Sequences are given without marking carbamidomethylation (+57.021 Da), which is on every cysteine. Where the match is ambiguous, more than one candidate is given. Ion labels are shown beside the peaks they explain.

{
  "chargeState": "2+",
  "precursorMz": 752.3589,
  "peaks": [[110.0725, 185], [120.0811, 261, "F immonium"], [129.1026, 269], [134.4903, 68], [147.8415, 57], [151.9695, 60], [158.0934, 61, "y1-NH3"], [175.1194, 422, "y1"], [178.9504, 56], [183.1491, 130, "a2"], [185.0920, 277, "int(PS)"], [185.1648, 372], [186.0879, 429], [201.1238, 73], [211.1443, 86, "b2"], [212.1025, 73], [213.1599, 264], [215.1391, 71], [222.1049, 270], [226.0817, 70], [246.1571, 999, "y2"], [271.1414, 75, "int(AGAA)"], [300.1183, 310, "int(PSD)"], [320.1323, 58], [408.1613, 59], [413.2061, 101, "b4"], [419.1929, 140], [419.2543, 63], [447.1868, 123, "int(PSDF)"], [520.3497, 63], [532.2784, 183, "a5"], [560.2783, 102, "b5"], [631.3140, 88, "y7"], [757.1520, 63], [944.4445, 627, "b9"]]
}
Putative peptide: LPSDFPSEAGAADAR (0.99)
PTMs: none
Chemical formula: C64H98N18O24
Calculated monoisotopic mass: 1502.7001 Da
Precursor error: +2.1 ppm
Share of listed intensity explained: 58%
Protein: 2',3'-cyclic-nucleotide 3'-phosphodiesterase (SMACR_03260, A0A8S9A1P6)
Position in protein: 28-42
Species: Sordaria macrospora
Neutral mass: 1502.703 Da

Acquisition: Taxonomy: Sordaria macrospora. Sample conditions: material: mycelium, biotin affinity-enriched proteins; medium: Biomalt maize medium. The digestion used trypsin. The spectra were recorded on Q Exactive HF. Fragments with a clear isotope pattern were recalculated as singly charged ions.